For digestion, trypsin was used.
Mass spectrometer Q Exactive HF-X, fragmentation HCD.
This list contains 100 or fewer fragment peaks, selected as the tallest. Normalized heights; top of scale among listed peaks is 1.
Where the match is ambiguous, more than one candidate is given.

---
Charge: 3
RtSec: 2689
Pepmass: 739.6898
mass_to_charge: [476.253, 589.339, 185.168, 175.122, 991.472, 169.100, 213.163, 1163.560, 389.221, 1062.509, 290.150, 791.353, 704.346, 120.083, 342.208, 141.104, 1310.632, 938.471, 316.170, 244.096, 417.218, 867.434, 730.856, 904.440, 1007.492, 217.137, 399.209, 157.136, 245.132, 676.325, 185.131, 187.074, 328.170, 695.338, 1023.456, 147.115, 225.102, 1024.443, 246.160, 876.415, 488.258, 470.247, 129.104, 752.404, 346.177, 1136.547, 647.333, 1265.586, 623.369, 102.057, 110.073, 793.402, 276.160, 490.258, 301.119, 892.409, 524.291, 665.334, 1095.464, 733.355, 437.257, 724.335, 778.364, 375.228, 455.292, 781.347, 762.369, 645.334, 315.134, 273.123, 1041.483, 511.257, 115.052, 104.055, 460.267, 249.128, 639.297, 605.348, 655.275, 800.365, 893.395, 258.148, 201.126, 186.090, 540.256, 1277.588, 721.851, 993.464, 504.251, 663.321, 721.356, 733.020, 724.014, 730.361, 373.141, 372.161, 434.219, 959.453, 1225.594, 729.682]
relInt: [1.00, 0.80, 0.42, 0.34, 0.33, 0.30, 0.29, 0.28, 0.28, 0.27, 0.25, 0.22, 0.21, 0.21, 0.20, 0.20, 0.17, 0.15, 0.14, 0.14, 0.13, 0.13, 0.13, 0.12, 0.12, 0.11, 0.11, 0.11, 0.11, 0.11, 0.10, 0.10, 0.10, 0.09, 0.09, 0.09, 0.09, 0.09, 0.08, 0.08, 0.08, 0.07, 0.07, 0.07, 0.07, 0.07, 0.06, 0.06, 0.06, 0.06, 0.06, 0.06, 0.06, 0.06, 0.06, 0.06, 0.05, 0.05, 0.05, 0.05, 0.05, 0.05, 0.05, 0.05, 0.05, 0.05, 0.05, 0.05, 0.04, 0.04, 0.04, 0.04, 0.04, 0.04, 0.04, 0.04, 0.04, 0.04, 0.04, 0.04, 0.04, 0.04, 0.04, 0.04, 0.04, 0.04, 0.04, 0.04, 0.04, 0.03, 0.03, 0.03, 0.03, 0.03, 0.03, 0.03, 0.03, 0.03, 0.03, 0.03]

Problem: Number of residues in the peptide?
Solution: Number of residues: 22.

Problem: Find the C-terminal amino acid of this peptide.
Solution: That is arginine (R).

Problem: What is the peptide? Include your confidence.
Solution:
  IVSHSVEDACLAGGEGCLSVDR (99%)

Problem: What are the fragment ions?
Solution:
175.122 y1
290.150 y2
389.221 y3
476.253 y4
589.339 y5
213.163 b2
437.257 b4
524.291 b5
752.404 b7
867.434 b8
434.219 b8 2+
938.471 b9
1041.483 b10
273.123 y2-NH3
724.335 y15-H2O 2+
605.348 b6-H2O
1136.547 b11-H2O
185.168 a2
186.090 internal AGG
244.096 internal GGE
301.119 internal GGEG
315.134 internal AGGE
102.057 Imm-E
110.073 Imm-H

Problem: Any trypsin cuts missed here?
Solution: None.

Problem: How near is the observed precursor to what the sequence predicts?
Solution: We calculate m/z 739.6807, so the error is +12.3 ppm.

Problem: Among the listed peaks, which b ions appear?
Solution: b2, b4, b5, b7, b8, b9 and b10.

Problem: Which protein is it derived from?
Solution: Peptide deformylase (defB, A0A1D2K9P2, Brochothrix thermosphacta), residues 94 to 115.